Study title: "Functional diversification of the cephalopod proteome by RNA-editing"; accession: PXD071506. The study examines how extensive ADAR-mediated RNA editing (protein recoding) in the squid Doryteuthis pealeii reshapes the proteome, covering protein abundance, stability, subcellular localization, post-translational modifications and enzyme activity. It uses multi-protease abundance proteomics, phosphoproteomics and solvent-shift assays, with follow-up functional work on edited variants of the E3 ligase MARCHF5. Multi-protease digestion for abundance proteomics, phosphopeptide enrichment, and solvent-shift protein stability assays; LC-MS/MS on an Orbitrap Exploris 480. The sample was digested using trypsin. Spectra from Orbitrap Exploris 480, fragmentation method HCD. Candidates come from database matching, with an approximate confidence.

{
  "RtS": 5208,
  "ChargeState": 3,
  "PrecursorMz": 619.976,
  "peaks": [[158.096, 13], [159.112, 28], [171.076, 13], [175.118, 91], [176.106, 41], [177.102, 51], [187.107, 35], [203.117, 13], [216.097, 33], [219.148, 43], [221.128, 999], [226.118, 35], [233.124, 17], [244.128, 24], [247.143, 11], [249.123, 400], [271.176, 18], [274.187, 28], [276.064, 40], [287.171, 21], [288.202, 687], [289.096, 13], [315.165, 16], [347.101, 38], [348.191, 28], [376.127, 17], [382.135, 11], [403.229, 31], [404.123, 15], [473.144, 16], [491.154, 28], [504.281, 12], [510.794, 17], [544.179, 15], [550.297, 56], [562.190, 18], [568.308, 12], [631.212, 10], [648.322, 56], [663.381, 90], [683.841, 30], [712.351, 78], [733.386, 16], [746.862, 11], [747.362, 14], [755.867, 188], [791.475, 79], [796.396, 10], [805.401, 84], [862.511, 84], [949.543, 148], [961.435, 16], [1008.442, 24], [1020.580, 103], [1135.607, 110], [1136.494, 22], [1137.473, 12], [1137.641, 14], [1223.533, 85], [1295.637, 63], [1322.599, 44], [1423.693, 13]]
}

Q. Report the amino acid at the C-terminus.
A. Arginine, symbol R.

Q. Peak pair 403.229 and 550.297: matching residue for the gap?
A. The spacing of 147.068 matches phenylalanine (F), whose residue mass is 147.068.

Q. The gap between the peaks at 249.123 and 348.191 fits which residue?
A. The distance between the peaks is 99.068, which fits the residue mass of valine (V), 99.068.

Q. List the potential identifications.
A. TFVSGAC(cam)DASAKLFDIR [high, 99%]

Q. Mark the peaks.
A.
y(1) +R	175.118
y(2) +I	288.202
y(3) +D	403.229
y(4) +F	550.297
y(5) +L	663.381
y(6) +K	791.475
y(7) +A	862.511
y(8) +S	949.543
y(9) +A	1020.580
y(9)++	510.794
y(10) +D	1135.607
y(10)++	568.308
y(11) +C(cam)	1295.637
y(11)++	648.322
y(12)++ +A	683.841
y(13) +G	1423.693
y(13)++	712.351
y(14)++ +S	755.867
y(15)++ +V	805.401
b(2) +TF	249.123
b(3) +V	348.191
y(2)-NH3	271.176
y(14)-H2O++	746.862
y(15)-H2O++	796.396
a(2)	221.128
int VS-CO	159.112
int VS	187.107
int SGA	216.097
int FV-CO	219.148
int VSG-H2O	226.118
int VSG	244.128
int FV	247.143
int C(cam)D	276.064
int SAK	287.171
int GAC(cam)	289.096
int VSGA	315.165
int AC(cam)D	347.101
int SGAC(cam)	376.127
int GAC(cam)D	404.123
int KLFD	504.281
y(14)-H2O++ isotope	747.362

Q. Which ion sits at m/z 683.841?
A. m/z 683.841 is labelled y(12)++, which refers to the last 12 residues (ACDASAKLFDIR), charge 2+.

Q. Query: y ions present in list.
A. y1, y2, y3, y4, y5, y6, y7, y8, y9, y10, y11, y12, y13, y14 and y15.

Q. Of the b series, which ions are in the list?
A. b2 and b3.

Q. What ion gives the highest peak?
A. That's a(2) at m/z 221.128, in other words the first 2 residues (TF), charge 1+, minus CO.